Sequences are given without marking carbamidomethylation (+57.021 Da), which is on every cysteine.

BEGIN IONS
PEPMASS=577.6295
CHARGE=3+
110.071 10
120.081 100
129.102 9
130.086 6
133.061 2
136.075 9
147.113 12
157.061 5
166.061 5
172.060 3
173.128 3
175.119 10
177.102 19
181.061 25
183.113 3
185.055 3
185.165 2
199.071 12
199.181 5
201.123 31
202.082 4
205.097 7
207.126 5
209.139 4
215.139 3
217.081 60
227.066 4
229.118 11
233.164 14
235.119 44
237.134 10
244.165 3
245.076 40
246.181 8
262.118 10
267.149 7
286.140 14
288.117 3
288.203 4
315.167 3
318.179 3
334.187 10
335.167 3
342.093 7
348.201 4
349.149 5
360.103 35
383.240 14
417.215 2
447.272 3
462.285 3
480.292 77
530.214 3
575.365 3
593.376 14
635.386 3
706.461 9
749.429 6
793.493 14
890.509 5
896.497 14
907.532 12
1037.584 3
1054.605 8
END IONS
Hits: {"DEDIGFFNSLLPHVK": "low, 50%", "DEDIGFFNSLIPHVK": "low, 50%"}
Observed mass: 1729.867 Da
Labelled peaks (best match): immonium H at 110.071 | immonium F at 120.081 | y1-H2O at 129.102 | y1-NH3 at 130.086 | y1 at 147.113 | int. SL-CO at 173.128 | int. GF-CO at 177.102 | int. SL-H2O at 183.113 | int. SL at 201.123 | int. NS at 202.082 | int. GF at 205.097 | int. HV-CO at 209.139 | a2 at 217.081 | b2-H2O at 227.066 | int. DI at 229.118 | int. PH at 235.119 | int. HV at 237.134 | b2 at 245.076 | y2 at 246.181 | int. FN at 262.118 | int. DIG at 286.140 | int. NSL at 315.167 | int. IGF at 318.179 | int. PHV at 334.187 | b3-H2O at 342.093 | int. LPH at 348.201 | int. FNS at 349.149 | b3 at 360.103 | y3 at 383.240 | int. LPHV at 447.272 | y4-H2O at 462.285 | y4 at 480.292 | b5 at 530.214 | y5 at 593.376 | y6 at 706.461 | y7 at 793.493 | y8-NH3 at 890.509 | y8 at 907.532 | y9-NH3 at 1037.584 | y9 at 1054.605

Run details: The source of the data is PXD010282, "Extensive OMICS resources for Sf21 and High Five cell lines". The study covers Spodoptera frugiperda and Trichoplusia ni. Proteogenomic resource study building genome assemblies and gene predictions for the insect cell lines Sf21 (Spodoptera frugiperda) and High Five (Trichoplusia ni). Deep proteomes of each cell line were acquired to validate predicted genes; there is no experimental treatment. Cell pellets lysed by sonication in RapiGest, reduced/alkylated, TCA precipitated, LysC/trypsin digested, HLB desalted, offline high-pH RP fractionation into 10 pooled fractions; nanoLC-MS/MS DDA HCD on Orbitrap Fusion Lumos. Enzyme: trypsin. Peaks come from MaxQuant's processed lists, in which most multiply charged fragments are given as 1+.